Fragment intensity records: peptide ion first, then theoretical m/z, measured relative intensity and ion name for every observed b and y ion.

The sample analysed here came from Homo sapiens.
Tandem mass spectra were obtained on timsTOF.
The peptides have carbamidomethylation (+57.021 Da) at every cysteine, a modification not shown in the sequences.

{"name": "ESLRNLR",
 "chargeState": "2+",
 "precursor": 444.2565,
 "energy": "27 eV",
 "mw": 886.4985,
 "productMz": [217.082, 288.203, 330.166, 558.347, 671.431, 713.394, 758.463],
 "height": [47.9, 100.0, 91.3, 40.3, 30.1, 34.7, 19.9],
 "ion": ["b2", "y2", "b3", "y4", "y5", "b6", "y6"]}

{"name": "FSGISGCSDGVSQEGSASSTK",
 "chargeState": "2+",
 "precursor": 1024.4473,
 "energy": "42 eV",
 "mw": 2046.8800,
 "productMz": [422.225, 493.262, 580.294, 709.297, 796.329, 894.416, 911.356, 981.448, 1067.446, 1137.538, 1499.628],
 "height": [75.3, 50.0, 79.0, 81.9, 27.5, 37.7, 36.2, 100.0, 62.3, 18.1, 21.0],
 "ion": ["y4", "y5", "y6", "b7", "b8", "y9", "b9", "y10", "b11", "y12", "y15"]}

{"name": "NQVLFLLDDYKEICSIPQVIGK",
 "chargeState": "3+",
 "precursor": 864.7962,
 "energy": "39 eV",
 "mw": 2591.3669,
 "productMz": [243.109, 317.218, 321.203, 342.177, 416.287, 455.261, 501.276, 557.818, 602.330, 641.398, 686.387, 715.414, 739.880, 754.482, 767.919, 825.432, 828.498, 841.514, 876.437, 882.945, 939.487, 943.525, 976.495, 996.030, 1001.545, 1058.552, 1069.564, 1089.051, 1126.106, 1175.640, 1223.638, 1243.672, 1371.766],
 "height": [22.9, 17.1, 35.4, 15.4, 19.4, 40.9, 29.2, 26.3, 28.6, 13.4, 22.9, 28.0, 17.1, 13.7, 30.3, 32.9, 31.2, 35.4, 23.1, 45.1, 31.2, 11.7, 18.6, 56.3, 21.7, 10.6, 20.3, 20.0, 39.4, 100.0, 11.1, 15.7, 23.1],
 "ion": ["b2", "y3", "y6++", "b3", "y4", "b4", "y9++", "y10++", "b5", "y6", "y12++", "b6", "b12++", "y7", "y13++", "y14++", "b7", "y8", "b14++", "y15++", "y16++", "b8", "b16++", "y17++", "y9", "b9", "y18++", "b18++", "y19++", "y20++", "b21++", "y11", "y12"]}

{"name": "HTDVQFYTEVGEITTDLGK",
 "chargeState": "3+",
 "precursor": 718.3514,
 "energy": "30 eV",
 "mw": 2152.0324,
 "productMz": [204.134, 317.218, 432.245, 446.203, 453.209, 467.248, 496.727, 516.782, 533.293, 581.268, 610.783, 631.827, 634.341, 639.293, 703.815, 728.336, 747.425, 760.357, 876.467, 891.400, 933.489, 975.460, 992.447, 1032.557, 1121.490, 1161.600, 1220.558, 1262.647, 1277.580, 1406.622, 1519.706],
 "height": [10.9, 40.0, 19.1, 54.5, 50.0, 66.8, 68.7, 50.4, 47.3, 71.8, 16.8, 70.5, 66.8, 53.2, 59.5, 40.9, 49.5, 46.8, 40.0, 39.1, 100.0, 30.4, 39.1, 47.7, 16.8, 15.0, 45.9, 27.7, 13.2, 22.3, 20.5],
 "ion": ["y2", "y3", "y4", "b7++", "b4", "y9++", "b8++", "y10++", "y5", "b5", "b10++", "y12++", "y6", "b11++", "b12++", "b6", "y7", "b13++", "y8", "b7", "y9", "b17++", "b8", "y10", "b9", "y11", "b10", "y12", "b11", "b12", "b13"]}

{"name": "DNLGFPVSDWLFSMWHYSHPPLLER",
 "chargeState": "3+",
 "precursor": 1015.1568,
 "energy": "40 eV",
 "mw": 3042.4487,
 "productMz": [343.161, 400.183, 474.767, 547.251, 644.304, 724.435, 743.372, 826.904, 830.404, 945.431, 948.526, 956.980, 1050.020, 1107.533, 1151.049, 1200.583, 1209.044, 1249.110, 1314.112, 1322.644, 1351.155],
 "height": [36.6, 38.3, 42.6, 100.0, 57.4, 41.0, 38.8, 44.3, 27.3, 31.2, 31.7, 43.2, 26.8, 53.0, 36.6, 30.6, 36.6, 97.8, 29.5, 52.4, 40.4],
 "ion": ["b3", "b4", "y8++", "b5", "b6", "y6", "b7", "y13++", "b8", "b9", "y8", "y15++", "y16++", "y17++", "y18++", "y19++", "b20++", "y20++", "b22++", "y21++", "y22++"]}

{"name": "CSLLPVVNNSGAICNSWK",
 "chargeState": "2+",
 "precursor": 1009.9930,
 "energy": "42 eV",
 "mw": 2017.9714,
 "productMz": [361.154, 474.238, 534.267, 670.359, 769.428, 807.382, 997.514, 1022.472, 1250.558, 1325.688, 1349.627, 1545.748],
 "height": [100.0, 79.0, 59.7, 32.4, 59.7, 79.8, 77.2, 44.7, 60.5, 62.3, 44.7, 87.7],
 "ion": ["b3", "b4", "y4", "b6", "b7", "y6", "b9", "y9", "y11", "b13", "y12", "y14"]}

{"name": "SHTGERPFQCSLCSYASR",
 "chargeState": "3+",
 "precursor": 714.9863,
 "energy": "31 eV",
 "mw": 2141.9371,
 "productMz": [225.098, 326.146, 333.188, 334.659, 372.161, 496.251, 520.749, 583.283, 600.764, 644.280, 668.311, 700.822, 738.324, 743.314, 816.375, 856.398, 909.406, 912.432, 941.404, 943.430, 959.930, 1103.461, 1200.521, 1475.641],
 "height": [58.9, 56.4, 39.9, 84.7, 100.0, 50.3, 41.1, 31.3, 61.3, 54.0, 36.2, 42.9, 77.9, 27.6, 66.9, 35.6, 61.3, 29.4, 42.3, 35.0, 89.6, 36.8, 17.8, 29.4],
 "ion": ["b2", "b3", "y3", "b6++", "y6++", "y4", "b9++", "y5", "b10++", "b11++", "b6", "b12++", "y12++", "y6", "y13++", "y7", "y15++", "b8", "b16++", "y8", "y16++", "y9", "b10", "y12"]}

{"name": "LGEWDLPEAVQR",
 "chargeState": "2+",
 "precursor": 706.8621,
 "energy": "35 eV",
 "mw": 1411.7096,
 "productMz": [300.155, 303.178, 402.246, 473.283, 486.235, 601.262, 602.326, 699.378, 714.346, 811.398, 812.462, 927.489, 1110.547, 1113.569, 1299.633],
 "height": [26.6, 10.0, 9.8, 23.2, 24.8, 13.6, 16.1, 100.0, 63.9, 11.8, 20.0, 31.8, 15.0, 22.3, 14.8],
 "ion": ["b3", "y2", "y3", "y4", "b4", "b5", "y5", "y6", "b6", "b7", "y7", "y8", "b10", "y9", "y11"]}

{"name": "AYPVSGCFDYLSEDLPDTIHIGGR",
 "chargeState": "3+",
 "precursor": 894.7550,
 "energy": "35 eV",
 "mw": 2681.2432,
 "productMz": [332.160, 431.229, 483.262, 539.305, 539.804, 661.839, 753.437, 843.428, 868.464, 965.516, 997.408, 1054.491, 1083.002, 1126.518, 1160.472, 1176.052, 1224.579, 1226.062, 1604.657],
 "height": [61.6, 80.5, 100.0, 27.7, 75.5, 67.9, 44.0, 48.4, 50.9, 50.9, 39.0, 28.9, 47.8, 65.4, 34.0, 47.2, 93.1, 30.2, 33.3],
 "ion": ["b3", "b4", "y9++", "y5", "y10++", "y12++", "y7", "y15++", "y8", "y9", "b9", "y18++", "y19++", "y20++", "b10", "y21++", "y22++", "b22++", "b14"]}

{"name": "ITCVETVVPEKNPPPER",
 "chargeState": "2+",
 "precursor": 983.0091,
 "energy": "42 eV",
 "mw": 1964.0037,
 "productMz": [595.320, 902.465, 1063.553, 1162.621, 1261.690],
 "height": [100.0, 21.7, 37.4, 48.7, 38.3],
 "ion": ["y5", "b8", "y9", "y10", "y11"]}

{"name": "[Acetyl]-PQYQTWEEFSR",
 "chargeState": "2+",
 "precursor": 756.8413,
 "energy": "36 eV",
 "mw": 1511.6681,
 "productMz": [262.151, 268.129, 409.219, 431.193, 538.262, 559.251, 660.299, 667.305, 846.378, 853.384, 954.432, 975.421, 1082.490, 1104.463, 1245.553, 1373.612],
 "height": [23.5, 100.0, 17.4, 17.7, 37.0, 19.6, 25.7, 27.9, 46.7, 48.2, 60.5, 19.6, 36.2, 12.7, 37.7, 21.0],
 "ion": ["y2", "b2", "y3", "b3", "y4", "b4", "b5", "y5", "b6", "y6", "y7", "b7", "y8", "b8", "y9", "y10"]}

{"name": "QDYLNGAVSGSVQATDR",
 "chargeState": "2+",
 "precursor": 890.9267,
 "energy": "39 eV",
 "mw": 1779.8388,
 "productMz": [407.156, 462.231, 520.240, 590.289, 776.390, 833.411, 920.443, 1019.512, 1090.549, 1147.570],
 "height": [100.0, 64.4, 51.9, 62.5, 42.3, 46.1, 92.3, 38.5, 42.3, 39.4],
 "ion": ["b3", "y4", "b4", "y5", "y7", "y8", "y9", "y10", "y11", "y12"]}

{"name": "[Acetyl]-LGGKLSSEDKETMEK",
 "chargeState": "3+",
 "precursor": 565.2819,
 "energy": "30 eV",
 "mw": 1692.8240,
 "productMz": [276.155, 319.147, 383.194, 407.196, 440.708, 505.229, 508.244, 529.280, 548.745, 592.261, 593.801, 637.286, 709.845, 765.381, 774.367, 814.430, 880.408, 1009.451, 1057.552, 1096.483, 1183.515],
 "height": [16.6, 28.1, 22.0, 41.3, 22.6, 24.5, 36.3, 8.0, 21.0, 36.1, 22.9, 100.0, 35.0, 21.0, 51.2, 18.9, 32.9, 17.0, 14.7, 7.6, 22.6],
 "ion": ["y2", "y5++", "y6++", "y3", "y7++", "y8++", "y4", "b10++", "y9++", "y10++", "b11++", "y5", "b13++", "y6", "b14++", "b8", "y7", "y8", "b10", "y9", "y10"]}